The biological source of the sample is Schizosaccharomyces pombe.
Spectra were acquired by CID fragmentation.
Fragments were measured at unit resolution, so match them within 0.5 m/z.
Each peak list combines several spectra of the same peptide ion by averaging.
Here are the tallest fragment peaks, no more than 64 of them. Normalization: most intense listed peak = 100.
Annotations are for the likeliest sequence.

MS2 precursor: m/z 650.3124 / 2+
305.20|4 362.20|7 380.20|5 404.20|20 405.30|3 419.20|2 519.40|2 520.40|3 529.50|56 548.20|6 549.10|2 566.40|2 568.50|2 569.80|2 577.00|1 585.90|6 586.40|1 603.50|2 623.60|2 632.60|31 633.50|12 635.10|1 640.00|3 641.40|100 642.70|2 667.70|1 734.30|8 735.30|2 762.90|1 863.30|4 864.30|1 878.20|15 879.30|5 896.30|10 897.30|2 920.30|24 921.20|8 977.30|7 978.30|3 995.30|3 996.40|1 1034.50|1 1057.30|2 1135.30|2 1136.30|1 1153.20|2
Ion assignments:
mz,ion
305.20,y(3)
404.20,y(4)
734.30,y(7)
863.30,y(8)
920.30,y(9)
529.50,y(10)++
585.90,y(11)++
380.20,b(3)
566.40,b(5)
896.30,b(8)
995.30,b(9)
520.40,y(10)-H2O++
362.20,b(3)-H2O
548.20,b(5)-H2O
878.20,b(8)-H2O
977.30,b(9)-H2O
641.40,parent-H2O++
405.30,y(4) isotope
549.10,b(5)-H2O isotope
735.30,y(7) isotope
864.30,y(8) isotope
897.30,b(8) isotope
921.20,y(9) isotope
996.40,b(9) isotope
Candidate peptides:
  ELHGESQDVGTK (confident, 99%)
Modifications: none | Monoisotopic mass: 1298.6103 Da | Source protein: Small ribosomal subunit protein eS1B (rps102, O94438) | Position in protein: 230-241 | Taxon: Schizosaccharomyces pombe | Residues whose order the peaks leave open: S6-D8, G10-K12